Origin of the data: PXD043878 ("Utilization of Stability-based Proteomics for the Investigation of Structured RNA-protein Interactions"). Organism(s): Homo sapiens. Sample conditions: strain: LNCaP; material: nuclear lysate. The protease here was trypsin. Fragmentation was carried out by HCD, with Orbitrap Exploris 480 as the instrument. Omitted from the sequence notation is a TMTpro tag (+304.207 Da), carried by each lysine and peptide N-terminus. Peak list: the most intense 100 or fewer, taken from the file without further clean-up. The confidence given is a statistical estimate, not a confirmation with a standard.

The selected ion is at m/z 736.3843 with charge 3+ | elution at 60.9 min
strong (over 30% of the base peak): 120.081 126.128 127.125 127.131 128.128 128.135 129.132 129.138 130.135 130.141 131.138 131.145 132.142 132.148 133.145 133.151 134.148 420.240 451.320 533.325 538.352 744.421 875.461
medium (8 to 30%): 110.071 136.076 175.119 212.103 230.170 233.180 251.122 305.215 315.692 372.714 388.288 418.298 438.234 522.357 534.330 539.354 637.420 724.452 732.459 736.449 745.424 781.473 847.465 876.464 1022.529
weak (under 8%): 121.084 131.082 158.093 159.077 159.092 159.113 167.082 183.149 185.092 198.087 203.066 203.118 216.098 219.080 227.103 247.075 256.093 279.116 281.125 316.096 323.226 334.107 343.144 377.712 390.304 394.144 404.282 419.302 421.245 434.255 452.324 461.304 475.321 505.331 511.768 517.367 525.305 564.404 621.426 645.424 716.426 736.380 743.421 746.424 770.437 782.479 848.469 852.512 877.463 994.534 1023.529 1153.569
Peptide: DIPNMFMDSAGSVSK
Estimated confidence: 99%
Other possibilities: none
Modifications: only the fixed ones; Molecular formula: C83[13C]14H157N19[15N]4O30S2; Theoretical neutral mass: 2206.1259 Da; Precursor error: +2.3 ppm; Explained intensity: 88%; Source protein: Erlin-2 (ERLIN2, O94905); Protein positions: 300-314; Protein's organism: Homo sapiens; Observed mass: 2206.131 Da; Order not shown by the fragments: P3-N4, D8-S9
Ion assignments: {"451.320": "y1", "538.352": "y2", "637.420": "y3", "724.452": "y4", "781.473": "y5", "852.512": "y6", "420.240": "b1", "533.325": "b2", "744.421": "b4", "875.461": "b5", "1022.529": "b6", "1153.569": "b7", "505.331": "a2", "716.426": "a4", "847.465": "a5", "994.534": "a6", "736.380": "prec³⁺", "131.082": "int(SA-CO)", "159.077": "int(SA)", "198.087": "int(SAG-H2O)", "203.066": "int(DS)", "212.103": "int(PN)", "216.098": "int(SAG)", "219.080": "int(MD-CO)", "247.075": "int(MD)", "251.122": "int(MF-CO)", "279.116": "int(MF)", "316.096": "int(MDS-H2O)", "334.107": "int(MDS)", "343.144": "int(PNM)", "394.144": "int(FMD)", "120.081": "imm(F)", "305.215": "tag ion", "126.128": "reporter ion", "127.125": "reporter ion", "127.131": "reporter ion", "128.128": "reporter ion", "128.135": "reporter ion", "129.132": "reporter ion", "129.138": "reporter ion", "130.135": "reporter ion", "130.141": "reporter ion", "131.138": "reporter ion", "131.145": "reporter ion", "132.142": "reporter ion", "132.148": "reporter ion", "133.145": "reporter ion", "133.151": "reporter ion", "134.148": "reporter ion", "121.084": "imm(F) iso1", "421.245": "b1 iso1", "452.324": "y1 iso1", "534.330": "b2 iso1", "539.354": "y2 iso1", "745.424": "b4 iso1", "746.424": "b4 iso2", "782.479": "y5 iso1", "848.469": "a5 iso1", "876.464": "b5 iso1", "877.463": "b5 iso2", "1023.529": "b6 iso1"}